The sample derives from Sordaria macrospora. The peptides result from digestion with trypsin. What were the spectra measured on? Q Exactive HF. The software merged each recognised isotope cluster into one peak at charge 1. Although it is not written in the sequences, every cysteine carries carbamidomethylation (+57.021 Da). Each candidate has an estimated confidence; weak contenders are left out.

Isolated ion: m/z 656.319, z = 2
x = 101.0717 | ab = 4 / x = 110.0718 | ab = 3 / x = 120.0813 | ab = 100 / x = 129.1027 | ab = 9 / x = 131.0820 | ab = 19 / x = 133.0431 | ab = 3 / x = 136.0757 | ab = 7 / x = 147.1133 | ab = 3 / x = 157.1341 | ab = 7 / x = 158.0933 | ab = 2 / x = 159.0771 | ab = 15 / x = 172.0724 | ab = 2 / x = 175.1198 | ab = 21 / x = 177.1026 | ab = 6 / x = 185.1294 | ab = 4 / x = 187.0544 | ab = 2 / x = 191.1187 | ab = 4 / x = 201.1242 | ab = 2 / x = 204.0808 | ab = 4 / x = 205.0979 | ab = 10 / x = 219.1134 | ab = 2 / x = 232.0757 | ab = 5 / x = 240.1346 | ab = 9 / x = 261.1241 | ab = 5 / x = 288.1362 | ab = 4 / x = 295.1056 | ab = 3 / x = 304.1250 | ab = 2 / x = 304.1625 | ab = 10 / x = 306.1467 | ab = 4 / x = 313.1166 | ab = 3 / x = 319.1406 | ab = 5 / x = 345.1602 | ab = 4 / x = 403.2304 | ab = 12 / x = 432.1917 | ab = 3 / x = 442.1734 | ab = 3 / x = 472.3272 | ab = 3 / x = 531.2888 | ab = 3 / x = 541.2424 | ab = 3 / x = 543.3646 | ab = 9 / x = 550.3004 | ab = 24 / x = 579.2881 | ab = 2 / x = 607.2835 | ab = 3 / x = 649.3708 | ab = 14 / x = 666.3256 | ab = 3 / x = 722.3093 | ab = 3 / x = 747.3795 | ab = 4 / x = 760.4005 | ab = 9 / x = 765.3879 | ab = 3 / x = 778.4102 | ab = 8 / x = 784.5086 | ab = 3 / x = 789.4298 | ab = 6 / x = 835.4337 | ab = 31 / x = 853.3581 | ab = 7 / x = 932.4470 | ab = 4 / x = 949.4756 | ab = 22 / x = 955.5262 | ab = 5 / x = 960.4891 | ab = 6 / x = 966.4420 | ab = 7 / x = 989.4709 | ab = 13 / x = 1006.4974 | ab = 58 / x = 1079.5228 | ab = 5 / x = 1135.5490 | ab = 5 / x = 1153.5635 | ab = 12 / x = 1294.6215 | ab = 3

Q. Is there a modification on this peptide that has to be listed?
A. Yes, it has formylation on T7.

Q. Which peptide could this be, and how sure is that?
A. SAFGNGT(+27.99)VFVER, fairly high, 90%

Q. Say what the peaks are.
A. 120.08 is immonium F | 131.08 is a2 | 158.09 is y1-NH3 | 159.08 is b2 | 172.07 is int. GN | 175.12 is y1 | 177.10 is int. FG-CO | 191.12 is int. AF-CO | 205.10 is int. FG | 219.11 is int. AF | 288.14 is b3-H2O | 304.16 is y2 | 306.15 is b3 | 319.14 is int. FGN | 345.16 is b4-H2O | 403.23 is y3 | 550.30 is y4 | 649.37 is y5 | 760.40 is y6-H2O | 778.41 is y6 | 835.43 is y7 | 932.45 is y8-NH3 | 949.48 is y8 | 989.47 is y9-NH3 | 1006.50 is y9 | 1135.55 is y10-H2O | 1153.56 is y10